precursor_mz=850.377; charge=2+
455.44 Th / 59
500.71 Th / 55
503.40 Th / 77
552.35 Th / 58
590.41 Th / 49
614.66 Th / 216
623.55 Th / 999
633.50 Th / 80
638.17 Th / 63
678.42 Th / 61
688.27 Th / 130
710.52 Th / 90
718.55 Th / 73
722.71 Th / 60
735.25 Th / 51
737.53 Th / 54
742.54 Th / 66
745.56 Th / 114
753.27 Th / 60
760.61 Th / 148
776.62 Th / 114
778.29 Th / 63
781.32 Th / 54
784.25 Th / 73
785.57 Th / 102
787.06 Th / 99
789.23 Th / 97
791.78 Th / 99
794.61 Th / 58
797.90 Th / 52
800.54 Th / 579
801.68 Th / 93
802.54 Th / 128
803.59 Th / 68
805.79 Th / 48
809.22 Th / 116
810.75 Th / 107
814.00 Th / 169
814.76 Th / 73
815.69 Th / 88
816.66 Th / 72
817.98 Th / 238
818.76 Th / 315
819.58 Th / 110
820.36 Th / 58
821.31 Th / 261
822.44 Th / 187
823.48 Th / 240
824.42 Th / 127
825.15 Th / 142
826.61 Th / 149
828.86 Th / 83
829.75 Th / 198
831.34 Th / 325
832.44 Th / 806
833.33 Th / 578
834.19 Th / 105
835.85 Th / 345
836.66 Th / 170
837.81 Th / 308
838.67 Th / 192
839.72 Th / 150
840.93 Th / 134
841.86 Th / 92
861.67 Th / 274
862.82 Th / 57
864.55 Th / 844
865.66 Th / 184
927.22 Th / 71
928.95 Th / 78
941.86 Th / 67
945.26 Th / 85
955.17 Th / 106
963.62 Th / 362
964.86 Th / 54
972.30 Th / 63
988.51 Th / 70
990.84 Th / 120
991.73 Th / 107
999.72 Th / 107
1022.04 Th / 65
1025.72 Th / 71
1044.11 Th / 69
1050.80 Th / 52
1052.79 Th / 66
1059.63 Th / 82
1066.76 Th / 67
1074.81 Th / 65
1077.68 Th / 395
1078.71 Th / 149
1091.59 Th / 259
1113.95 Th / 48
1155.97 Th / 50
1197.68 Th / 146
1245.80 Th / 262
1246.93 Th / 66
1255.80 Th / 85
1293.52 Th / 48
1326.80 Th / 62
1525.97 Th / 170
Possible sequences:
1. (pyro)-QVDEPASETQEQAER 99%
Elemental formula: C68H106N20O31 | Theoretical neutral mass: 1698.7333 Da | Cleavages seen: 10 of 14 | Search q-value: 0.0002 | Protein's organism: Selaginella moellendorffii | Observed mass: 1698.739 Da
Interpreted peaks:
455.44	b4
503.40	y4
552.35	b5
623.55	b6 or y11++
688.27	y12++
710.52	b7
742.54	y6-H2O
745.56	y13++
760.61	y6
861.67	y7
862.82	y7 13C
1050.80	b10-H2O
1077.68	y9
1078.71	y9 13C
1197.68	b11
1245.80	y11
1246.93	y11 13C
1525.97	b14

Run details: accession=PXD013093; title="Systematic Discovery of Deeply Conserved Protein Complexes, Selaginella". Sampled organism(s): Selaginella moellendorffii. Conditions of this sample: run type: fraction series; material: green tissue; extract: native protein extract, size exclusion chromatography; fraction: SEC fraction 05. Digestion of the proteins employed trypsin. Analysis was carried out on Orbitrap Fusion Lumos. Fragments were measured at unit resolution, so match them within 0.5 m/z.